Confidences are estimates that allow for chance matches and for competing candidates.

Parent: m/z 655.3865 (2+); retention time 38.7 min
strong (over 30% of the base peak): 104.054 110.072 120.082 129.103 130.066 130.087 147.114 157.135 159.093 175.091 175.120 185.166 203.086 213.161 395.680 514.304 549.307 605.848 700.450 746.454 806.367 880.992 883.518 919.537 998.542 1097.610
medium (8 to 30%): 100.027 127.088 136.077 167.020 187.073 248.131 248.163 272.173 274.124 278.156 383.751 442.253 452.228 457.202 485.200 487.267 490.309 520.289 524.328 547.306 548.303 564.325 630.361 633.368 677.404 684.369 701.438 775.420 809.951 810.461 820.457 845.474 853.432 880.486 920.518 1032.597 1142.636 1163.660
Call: VLVDHLLELMK (prob. 99%)
Formula: C60H104N14O16S
Protein: Integration host factor subunit alpha (C3Y92_00740, A0A4P6HFG9)
Protein positions: 28-38
Measured neutral mass: 1308.758 Da
Order taken from the database: none
Marked peaks: 147.114 [y1+] | 278.156 [y2+] | 520.289 [y4+] | 633.368 [y5+] | 746.454 [y6+] | 883.518 [y7+] | 442.253 [y7++] | 998.542 [y8+] | 1097.610 [y9+] | 549.307 [y9++] | 605.848 [y10++] | 213.161 [b2+] | 564.325 [b5+] | 677.404 [b6+] | 919.537 [b8+] | 1163.660 [b10+] | 129.103 [y1-H2O+] | 130.087 [y1-NH3+] | 185.166 [a2+] | 104.054 [imm(M)] | 110.072 [imm(H)]

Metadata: The proteins had been digested by trypsin. Instrument: Orbitrap Exploris 480, HCD.